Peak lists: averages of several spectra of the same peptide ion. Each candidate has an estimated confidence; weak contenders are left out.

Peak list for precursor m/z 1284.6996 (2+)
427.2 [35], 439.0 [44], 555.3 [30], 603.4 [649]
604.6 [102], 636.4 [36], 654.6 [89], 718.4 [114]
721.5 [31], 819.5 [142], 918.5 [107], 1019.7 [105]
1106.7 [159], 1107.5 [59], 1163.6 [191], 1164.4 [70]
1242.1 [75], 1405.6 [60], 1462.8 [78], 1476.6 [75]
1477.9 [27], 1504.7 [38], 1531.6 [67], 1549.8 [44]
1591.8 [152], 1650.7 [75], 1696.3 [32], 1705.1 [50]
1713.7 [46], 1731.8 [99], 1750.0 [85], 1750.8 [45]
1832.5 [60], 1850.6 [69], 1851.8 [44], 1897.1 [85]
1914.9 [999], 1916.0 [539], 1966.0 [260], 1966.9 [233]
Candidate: VQDVLVPLLDAELGSTVTDPAIFR
Est. probability: 0.99
PTMs: none | Chemical formula: C116H190N28O37 | Calculated monoisotopic mass: 2567.3847 Da | Explained intensity: 87% | Cleavages seen: 11 of 23 | Protein: Probable cysteine--tRNA ligase (SPAC29E6.06c, Q09860) | Protein positions: 196-219
Annotated peaks: {"y5": 603.4, "y6": 718.4, "y7": 819.5, "y8": 918.5, "y9": 1019.7, "y10": 1106.7, "y14": 1476.6, "y15": 1591.8, "y16": 1705.1, "y18": 1914.9, "b5": 555.3, "b6": 654.6, "b14": 1462.8, "b15": 1549.8, "b16": 1650.7, "b17": 1750.0, "b19": 1966.0, "y18-H2O": 1897.1, "b6-H2O": 636.4, "b17-H2O": 1731.8, "y11 or b11": 1163.6, "y5 13C": 604.6, "y10 13C": 1107.5, "b17 13C": 1750.8, "y18 13C": 1916.0, "b19 13C": 1966.9}

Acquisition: Species: Schizosaccharomyces pombe. Peptide fragmentation: CID. Fragment m/z values are accurate only to about 0.5.